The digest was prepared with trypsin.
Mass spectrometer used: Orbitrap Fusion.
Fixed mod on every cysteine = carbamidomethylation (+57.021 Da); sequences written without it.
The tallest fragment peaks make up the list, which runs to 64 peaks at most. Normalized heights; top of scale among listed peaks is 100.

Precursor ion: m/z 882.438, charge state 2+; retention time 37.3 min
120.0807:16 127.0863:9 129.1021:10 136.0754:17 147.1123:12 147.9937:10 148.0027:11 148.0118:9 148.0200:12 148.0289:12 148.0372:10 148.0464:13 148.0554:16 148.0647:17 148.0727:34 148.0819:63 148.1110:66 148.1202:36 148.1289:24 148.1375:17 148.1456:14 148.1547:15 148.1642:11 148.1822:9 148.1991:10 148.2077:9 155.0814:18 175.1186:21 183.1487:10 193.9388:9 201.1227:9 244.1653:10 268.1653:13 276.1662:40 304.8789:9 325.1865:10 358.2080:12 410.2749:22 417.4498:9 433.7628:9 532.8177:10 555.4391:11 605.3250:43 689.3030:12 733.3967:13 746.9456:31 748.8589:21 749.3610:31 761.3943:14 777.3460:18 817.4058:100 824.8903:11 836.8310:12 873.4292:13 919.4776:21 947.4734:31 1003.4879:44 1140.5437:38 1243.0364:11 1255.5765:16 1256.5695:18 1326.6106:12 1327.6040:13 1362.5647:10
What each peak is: {"175.1186": "y1", "276.1662": "y2", "605.3250": "y5", "817.4058": "y7", "1003.4879": "y8", "1140.5437": "y9", "1255.5765": "y10", "1326.6106": "y11", "748.8589": "y13^2+", "155.0814": "b2", "268.1653": "b3", "325.1865": "b4", "761.3943": "b8", "947.4734": "b9", "127.0863": "a2", "733.3967": "a8", "919.4776": "a9", "873.4292": "parent-18^2+", "749.3610": "y13^2+ M+1", "1256.5695": "y10 M+1", "1327.6040": "y11 M+1"}
Peptide matches:
1. GPLGLADHWPDVTETR (confidence 0.99)
Modified residues: none | Chemical formula: C78H118N22O25 | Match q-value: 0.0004 | Precursor neutral mass: 1762.861 Da | Residues whose order the peaks leave open: G1-P2, P10-D11, V12-E14